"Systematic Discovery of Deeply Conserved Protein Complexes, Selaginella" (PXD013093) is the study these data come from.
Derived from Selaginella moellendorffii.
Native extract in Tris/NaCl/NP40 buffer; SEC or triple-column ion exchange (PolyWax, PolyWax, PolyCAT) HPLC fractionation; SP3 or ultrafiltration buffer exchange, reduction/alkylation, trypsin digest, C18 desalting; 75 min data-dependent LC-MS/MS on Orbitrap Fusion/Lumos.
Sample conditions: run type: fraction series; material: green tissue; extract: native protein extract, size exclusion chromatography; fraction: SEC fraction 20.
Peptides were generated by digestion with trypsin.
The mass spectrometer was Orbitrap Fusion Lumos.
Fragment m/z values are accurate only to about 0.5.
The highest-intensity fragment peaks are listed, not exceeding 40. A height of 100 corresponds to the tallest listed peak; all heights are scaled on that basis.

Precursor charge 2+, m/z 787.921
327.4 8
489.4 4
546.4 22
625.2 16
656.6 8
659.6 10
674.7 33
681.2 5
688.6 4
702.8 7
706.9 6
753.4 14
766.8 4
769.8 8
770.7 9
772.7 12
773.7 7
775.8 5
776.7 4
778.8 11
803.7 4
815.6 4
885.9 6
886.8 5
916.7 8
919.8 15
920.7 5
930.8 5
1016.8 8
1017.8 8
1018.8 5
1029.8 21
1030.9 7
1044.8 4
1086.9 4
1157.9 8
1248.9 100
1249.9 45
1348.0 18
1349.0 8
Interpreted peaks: [(489.4, "y4"), (546.4, "y5 +G"), (659.6, "y6 +L"), (772.7, "y7 +L"), (919.8, "y8 +F"), (1248.9, "y11 +PTM"), (625.2, "y11^2"), (1348.0, "y12 +V"), (674.7, "y12^2"), (327.4, "b3 +VQV"), (656.6, "b6 +PTM"), (803.7, "b7 +F"), (916.7, "b8 +L"), (1029.8, "b9 +L"), (1086.9, "b10 +G"), (1157.9, "b11 +A"), (773.7, "y7 isotope"), (920.7, "y8 isotope"), (1030.9, "b9 isotope"), (1249.9, "y11 isotope"), (1349.0, "y12 isotope")]
Best match: VQVPTMFLLGAQDR
Confidence: very strong
Elemental formula: C70H115N19O20S
Theoretical neutral mass: 1573.8286 Da
Intensity explained: 75%
Bond coverage: 8 of 13
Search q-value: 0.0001
Measured neutral mass: 1573.827 Da